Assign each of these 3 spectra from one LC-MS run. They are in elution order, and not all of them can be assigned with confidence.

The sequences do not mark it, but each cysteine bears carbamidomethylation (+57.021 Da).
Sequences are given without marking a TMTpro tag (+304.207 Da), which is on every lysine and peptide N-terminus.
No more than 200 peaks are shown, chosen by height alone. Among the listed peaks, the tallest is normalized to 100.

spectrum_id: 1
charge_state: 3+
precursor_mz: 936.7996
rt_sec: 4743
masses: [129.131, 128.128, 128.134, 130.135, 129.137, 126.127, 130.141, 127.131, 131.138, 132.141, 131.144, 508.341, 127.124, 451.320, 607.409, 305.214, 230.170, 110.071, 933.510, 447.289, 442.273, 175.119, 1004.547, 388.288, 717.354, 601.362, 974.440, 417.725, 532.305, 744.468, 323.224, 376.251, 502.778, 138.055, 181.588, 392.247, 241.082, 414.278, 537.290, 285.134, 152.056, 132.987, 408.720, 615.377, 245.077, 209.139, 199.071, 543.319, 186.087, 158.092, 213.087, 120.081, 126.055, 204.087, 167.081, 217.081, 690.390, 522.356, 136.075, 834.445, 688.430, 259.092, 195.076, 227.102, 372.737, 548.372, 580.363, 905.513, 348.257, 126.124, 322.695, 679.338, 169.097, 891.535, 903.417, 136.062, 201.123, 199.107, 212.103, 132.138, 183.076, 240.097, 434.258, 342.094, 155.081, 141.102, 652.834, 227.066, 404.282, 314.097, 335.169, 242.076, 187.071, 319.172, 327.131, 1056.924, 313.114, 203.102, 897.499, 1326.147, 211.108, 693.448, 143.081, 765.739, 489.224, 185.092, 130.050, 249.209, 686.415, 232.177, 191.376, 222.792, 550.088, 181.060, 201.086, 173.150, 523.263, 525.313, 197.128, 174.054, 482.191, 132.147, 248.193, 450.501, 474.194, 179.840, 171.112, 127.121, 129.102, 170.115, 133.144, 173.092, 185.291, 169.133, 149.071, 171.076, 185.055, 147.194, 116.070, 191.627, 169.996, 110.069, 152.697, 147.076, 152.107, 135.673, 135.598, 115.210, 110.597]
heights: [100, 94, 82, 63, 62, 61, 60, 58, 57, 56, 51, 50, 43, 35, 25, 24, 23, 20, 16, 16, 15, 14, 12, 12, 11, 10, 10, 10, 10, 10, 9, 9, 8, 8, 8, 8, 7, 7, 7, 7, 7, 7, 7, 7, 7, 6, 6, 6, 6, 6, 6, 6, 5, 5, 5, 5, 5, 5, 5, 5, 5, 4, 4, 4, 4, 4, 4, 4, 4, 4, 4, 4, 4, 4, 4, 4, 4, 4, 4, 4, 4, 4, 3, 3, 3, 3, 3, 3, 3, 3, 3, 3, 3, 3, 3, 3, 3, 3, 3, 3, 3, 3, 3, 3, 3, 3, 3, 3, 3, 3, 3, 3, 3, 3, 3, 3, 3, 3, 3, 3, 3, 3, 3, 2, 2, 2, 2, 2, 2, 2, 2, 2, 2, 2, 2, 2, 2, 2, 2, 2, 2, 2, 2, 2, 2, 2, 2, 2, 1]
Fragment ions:
ion	m/z
immonium H	110.071
immonium F	120.081
tag reporter	126.124
tag reporter	126.127
tag reporter	127.121
tag reporter	127.124
tag reporter	127.131
tag reporter	128.128
tag reporter	128.134
tag reporter	129.131
tag reporter	129.137
tag reporter	130.135
tag reporter	130.141
tag reporter	131.138
tag reporter	131.144
tag reporter	132.138
tag reporter	132.141
tag reporter	132.147
tag reporter	133.144
whole tag	305.214
y4++	372.737
b5-H2O++	408.720
a1	414.278
b5++	417.725
b1	442.273
y1	451.320
b7++	502.778
y2	508.341
b2-H2O	525.313
b8-H3PO4++	537.290
b2	543.319
y3	607.409
b3	690.390
y4	744.468
b5	834.445
y5	891.535
a6	905.513
b6	933.510
b7	1004.547
Putative peptide: HTFSGVAS[Phospho]VESSSGEAFHVGK
Estimated probability: 90%
Mass error: -0.2 ppm | Matched intensity: 69%

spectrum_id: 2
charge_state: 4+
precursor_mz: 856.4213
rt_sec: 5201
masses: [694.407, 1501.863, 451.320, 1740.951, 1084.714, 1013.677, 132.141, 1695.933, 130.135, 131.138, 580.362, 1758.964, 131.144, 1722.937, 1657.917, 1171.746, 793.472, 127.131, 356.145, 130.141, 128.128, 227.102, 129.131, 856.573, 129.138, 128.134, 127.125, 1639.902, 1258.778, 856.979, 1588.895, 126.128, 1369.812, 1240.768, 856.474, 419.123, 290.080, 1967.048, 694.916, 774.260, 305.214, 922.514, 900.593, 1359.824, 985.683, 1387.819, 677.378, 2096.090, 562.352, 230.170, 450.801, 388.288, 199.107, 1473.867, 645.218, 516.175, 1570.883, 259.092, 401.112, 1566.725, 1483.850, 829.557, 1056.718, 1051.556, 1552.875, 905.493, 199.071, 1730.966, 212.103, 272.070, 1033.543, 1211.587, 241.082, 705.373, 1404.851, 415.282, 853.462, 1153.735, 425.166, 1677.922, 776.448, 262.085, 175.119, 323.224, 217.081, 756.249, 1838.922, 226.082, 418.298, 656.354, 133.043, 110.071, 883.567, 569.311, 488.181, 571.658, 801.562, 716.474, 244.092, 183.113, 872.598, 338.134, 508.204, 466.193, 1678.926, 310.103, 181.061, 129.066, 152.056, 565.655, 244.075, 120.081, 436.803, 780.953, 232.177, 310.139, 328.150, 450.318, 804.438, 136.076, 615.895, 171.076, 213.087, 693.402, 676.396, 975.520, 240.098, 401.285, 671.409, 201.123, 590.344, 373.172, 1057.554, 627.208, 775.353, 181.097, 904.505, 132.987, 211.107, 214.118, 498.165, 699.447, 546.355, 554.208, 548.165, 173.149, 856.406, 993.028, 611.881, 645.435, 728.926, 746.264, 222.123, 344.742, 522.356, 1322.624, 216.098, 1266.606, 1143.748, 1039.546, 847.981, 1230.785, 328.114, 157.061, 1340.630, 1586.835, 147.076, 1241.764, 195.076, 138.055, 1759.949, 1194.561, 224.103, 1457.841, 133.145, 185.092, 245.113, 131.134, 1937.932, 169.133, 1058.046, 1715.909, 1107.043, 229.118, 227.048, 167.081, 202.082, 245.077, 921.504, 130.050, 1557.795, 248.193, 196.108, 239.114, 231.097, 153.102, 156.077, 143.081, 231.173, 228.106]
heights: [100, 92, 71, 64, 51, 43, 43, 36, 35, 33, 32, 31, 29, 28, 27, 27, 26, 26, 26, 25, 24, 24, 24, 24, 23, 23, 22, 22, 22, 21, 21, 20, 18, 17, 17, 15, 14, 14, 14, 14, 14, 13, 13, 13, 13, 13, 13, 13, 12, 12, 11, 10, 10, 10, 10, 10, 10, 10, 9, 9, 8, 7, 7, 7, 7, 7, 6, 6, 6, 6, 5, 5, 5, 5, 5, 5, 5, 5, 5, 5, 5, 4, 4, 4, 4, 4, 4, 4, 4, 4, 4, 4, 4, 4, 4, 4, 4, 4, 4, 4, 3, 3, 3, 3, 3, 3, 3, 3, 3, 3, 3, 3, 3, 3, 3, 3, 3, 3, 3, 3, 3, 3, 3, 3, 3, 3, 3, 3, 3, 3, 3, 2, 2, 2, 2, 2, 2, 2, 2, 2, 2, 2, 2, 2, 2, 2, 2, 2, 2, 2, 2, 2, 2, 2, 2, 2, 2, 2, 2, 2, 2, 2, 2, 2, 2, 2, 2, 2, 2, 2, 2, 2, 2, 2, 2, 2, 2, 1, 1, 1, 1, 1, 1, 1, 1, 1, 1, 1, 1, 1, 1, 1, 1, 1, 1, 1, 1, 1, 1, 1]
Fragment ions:
ion	m/z
tag reporter	126.128
tag reporter	127.125
tag reporter	127.131
tag reporter	128.128
tag reporter	128.134
tag reporter	129.131
tag reporter	129.138
tag reporter	130.135
tag reporter	130.141
tag reporter	131.134
tag reporter	131.138
tag reporter	131.144
tag reporter	132.141
immonium C(cam)	133.043
tag reporter	133.145
AA internal	143.081
TP-H2O internal	181.097
SE-H2O internal	199.071
TP internal	199.107
EV-CO internal	201.123
NS internal	202.082
EV-H2O internal	211.107
VN internal	214.118
EN-CO internal	216.098
SE internal	217.081
EN-H2O internal	226.082
PE internal	227.102
PE internal 13C	228.106
EV internal	229.118
EE-CO internal	231.097
EE-H2O internal	241.082
EN internal	244.092
EE internal	259.092
EC-CO internal	262.085
EC-H2O internal	272.070
EC internal	290.080
whole tag	305.214
TPE-H2O internal	310.139
b3++	323.224
TPE internal	328.150
PEE-H2O internal	338.134
PEE internal	356.145
EEC-H2O internal	401.112
b5++	415.282
EEC internal	419.123
b6++	450.801
y1	451.320
PEEC internal	516.175
EECE internal	548.165
y2-H2O	562.352
y2	580.362
PEECE internal	645.218
b3	645.435
y3-H2O	676.396
y3-NH3	677.378
y3	694.407
b4-NH3	699.447
b4	716.474
PEECEE internal	774.260
y10-NH3++	775.353
y4-NH3	776.448
y4	793.472
a5	801.562
b5	829.557
a6	872.598
b6-NH3	883.567
b6	900.593
y5-H2O	904.505
y5-NH3	905.493
y5	922.514
a7	985.683
b17-H3PO4++	993.028
b7	1013.677
y6-H2O	1033.543
y6	1051.556
a8	1056.718
b18-H3PO4++	1057.554
b8	1084.714
a9	1143.748
b9-H2O	1153.735
b9	1171.746
y7-NH3	1194.561
y7	1211.587
a10	1230.785
b10-H2O	1240.768
b10-H2O 13C	1241.764
b10	1258.778
b21-H3PO4++	1266.606
y8-H2O	1322.624
y8	1340.630
a11	1359.824
b11-H2O	1369.812
b11	1387.819
a12	1473.867
b12-H2O	1483.850
b12	1501.863
y10	1566.725
b13-H2O	1570.883
b13	1588.895
b14-H3PO4	1657.917
b15-H3PO4	1758.964
b15-H2O	1838.922
Putative peptide: RLAALALASSENSS[Phospho]TPEECEEVNEK
Estimated probability: 50%
Other candidates: RLAALALASSENSST[Phospho]PEECEEVNEK (40%); RLAALALASSENS[Phospho]STPEECEEVNEK (10%)
Positional isomers that this scan does not fully resolve.

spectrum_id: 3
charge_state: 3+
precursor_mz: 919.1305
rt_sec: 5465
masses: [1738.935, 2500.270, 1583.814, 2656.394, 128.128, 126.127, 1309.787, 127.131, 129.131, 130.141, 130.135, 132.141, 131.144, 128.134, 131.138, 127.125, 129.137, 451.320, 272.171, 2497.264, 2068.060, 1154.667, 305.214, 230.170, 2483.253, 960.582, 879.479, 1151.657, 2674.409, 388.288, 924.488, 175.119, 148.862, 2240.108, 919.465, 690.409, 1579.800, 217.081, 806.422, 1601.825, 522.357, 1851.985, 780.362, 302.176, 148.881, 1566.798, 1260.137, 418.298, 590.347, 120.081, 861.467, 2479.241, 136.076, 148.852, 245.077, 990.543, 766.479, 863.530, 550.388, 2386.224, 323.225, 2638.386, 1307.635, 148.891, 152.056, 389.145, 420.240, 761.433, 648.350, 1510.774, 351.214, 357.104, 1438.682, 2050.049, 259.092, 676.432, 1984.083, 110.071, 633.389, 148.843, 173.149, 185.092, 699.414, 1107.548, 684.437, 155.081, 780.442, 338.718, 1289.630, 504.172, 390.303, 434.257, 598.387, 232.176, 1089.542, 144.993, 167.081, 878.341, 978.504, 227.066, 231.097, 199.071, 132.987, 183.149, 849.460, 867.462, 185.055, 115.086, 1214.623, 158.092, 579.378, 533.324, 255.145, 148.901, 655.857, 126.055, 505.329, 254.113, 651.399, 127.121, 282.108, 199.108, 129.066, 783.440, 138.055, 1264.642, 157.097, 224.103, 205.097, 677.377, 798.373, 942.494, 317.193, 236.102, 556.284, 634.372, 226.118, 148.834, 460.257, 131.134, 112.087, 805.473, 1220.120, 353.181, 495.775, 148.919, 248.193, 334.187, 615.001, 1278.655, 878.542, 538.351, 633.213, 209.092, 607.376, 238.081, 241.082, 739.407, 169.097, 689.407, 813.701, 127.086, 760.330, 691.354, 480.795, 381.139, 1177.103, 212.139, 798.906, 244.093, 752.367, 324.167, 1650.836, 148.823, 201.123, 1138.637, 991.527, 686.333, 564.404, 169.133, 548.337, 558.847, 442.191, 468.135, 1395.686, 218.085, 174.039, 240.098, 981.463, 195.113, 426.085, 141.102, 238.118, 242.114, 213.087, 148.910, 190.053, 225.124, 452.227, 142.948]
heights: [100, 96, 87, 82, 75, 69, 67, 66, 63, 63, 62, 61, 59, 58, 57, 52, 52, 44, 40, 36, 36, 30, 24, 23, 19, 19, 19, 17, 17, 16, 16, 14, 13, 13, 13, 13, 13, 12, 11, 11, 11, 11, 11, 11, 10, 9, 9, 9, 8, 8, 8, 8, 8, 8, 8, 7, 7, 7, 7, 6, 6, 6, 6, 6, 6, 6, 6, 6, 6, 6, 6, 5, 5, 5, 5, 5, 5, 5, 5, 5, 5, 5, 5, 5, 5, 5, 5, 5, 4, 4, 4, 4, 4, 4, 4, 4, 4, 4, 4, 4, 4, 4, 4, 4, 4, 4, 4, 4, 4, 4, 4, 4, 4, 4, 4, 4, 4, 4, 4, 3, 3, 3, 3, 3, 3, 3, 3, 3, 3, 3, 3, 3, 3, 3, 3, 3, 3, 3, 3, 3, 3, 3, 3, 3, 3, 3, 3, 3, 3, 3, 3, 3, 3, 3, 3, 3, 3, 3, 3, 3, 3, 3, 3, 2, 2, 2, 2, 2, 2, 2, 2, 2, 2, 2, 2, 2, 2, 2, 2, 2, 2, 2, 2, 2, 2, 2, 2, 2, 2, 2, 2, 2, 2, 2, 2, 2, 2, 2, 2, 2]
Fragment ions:
ion	m/z
immonium R-NH3	112.087
tag reporter	126.127
tag reporter	127.121
tag reporter	127.125
tag reporter	127.131
tag reporter	128.128
tag reporter	128.134
tag reporter	129.131
tag reporter	129.137
tag reporter	130.135
tag reporter	130.141
tag reporter	131.134
tag reporter	131.138
tag reporter	131.144
tag reporter	132.141
y1-NH3	158.092
y1	175.119
y2-NH3	255.145
y2	272.171
whole tag	305.214
a1	390.303
b1	418.298
y5-H3PO4	556.284
b3	590.347
y12-H3PO4++	648.350
b4	677.377
b5	806.422
b13++	867.462
y9-H3PO4	924.488
b15-H2O++	942.494
b7	990.543
y17-H3PO4	1851.985
y19-H3PO4	2068.060
y21-H3PO4	2240.108
b20-H3PO4	2386.224
Putative peptide: LGDSELALVCSQRPASLSQS[Phospho]PR
Estimated probability: 80%
Other candidates: LGDSELALVCSQRPASLS[Phospho]QSPR (5%)
Positional isomers that this scan does not fully resolve.

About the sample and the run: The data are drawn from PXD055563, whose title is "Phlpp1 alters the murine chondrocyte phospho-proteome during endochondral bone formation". The sample derives from Mus musculus. Recorded for this sample: material: chondrocytes; extract: phosphopeptide enriched (Fe-NTA); fraction: 12. Proteolytic enzyme: trypsin. Spectrometer: Orbitrap Fusion Lumos.